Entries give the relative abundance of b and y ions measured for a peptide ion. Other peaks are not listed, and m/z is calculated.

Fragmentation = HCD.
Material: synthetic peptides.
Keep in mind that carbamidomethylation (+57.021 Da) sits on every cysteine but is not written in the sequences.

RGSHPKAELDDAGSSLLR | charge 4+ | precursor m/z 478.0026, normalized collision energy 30
175.119 [16] "y_1"; 201.147 [1] "y_3^2"; 219.614 [5] "b_4^2"; 288.203 [24] "y_2"; 301.162 [2] "b_3"
326.182 [2] "b_9^3"; 332.188 [5] "b_6^2"; 364.525 [9] "b_10^3"; 367.706 [6] "b_7^2"; 401.287 [29] "y_3"
402.867 [32] "b_11^3"; 426.546 [7] "b_12^3"; 432.228 [18] "b_8^2"; 438.221 [72] "b_4"; 445.553 [2] "b_13^3"
488.319 [55] "y_4"; 488.770 [18] "b_9^2"; 535.274 [4] "b_5"; 546.283 [34] "b_10^2"; 575.351 [42] "y_5"
603.797 [100] "b_11^2"; 632.373 [96] "y_6"; 639.315 [12] "b_12^2"; 663.369 [5] "b_6"; 667.826 [16] "b_13^2"
703.410 [8] "y_7"; 818.437 [4] "y_8"

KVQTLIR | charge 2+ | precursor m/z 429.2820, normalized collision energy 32
175.119 [100] "y_1"; 228.171 [10] "b_2"; 251.671 [1] "y_4^2"; 288.203 [7] "y_2"; 315.700 [1] "y_5^2"
356.229 [4] "b_3"; 401.287 [27] "y_3"; 502.335 [59] "y_4"; 570.361 [3] "b_5"; 630.393 [100] "y_5"
729.462 [84] "y_6"

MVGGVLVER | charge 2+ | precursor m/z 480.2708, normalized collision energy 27
175.119 [2] "y_1"; 231.116 [16] "b_2"; 288.138 [2] "b_3"; 304.162 [1] "y_2"; 345.159 [3] "b_4"
403.230 [3] "y_3"; 414.751 [1] "y_8^2"; 516.314 [11] "y_4"; 615.382 [3] "y_5"; 672.404 [6] "y_6"
729.425 [100] "y_7"; 828.494 [14] "y_8"

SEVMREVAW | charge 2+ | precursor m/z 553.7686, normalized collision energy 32
205.097 [91] "y_1"; 217.082 [60] "b_2"; 276.134 [36] "y_2"; 316.150 [8] "b_3"; 366.671 [5] "b_6^2"
603.292 [9] "b_5"; 660.346 [13] "y_5"; 732.334 [36] "b_6"; 791.387 [47] "y_6"; 831.403 [53] "b_7"
890.455 [81] "y_7"; 902.440 [100] "b_8"; 1019.498 [3] "y_8"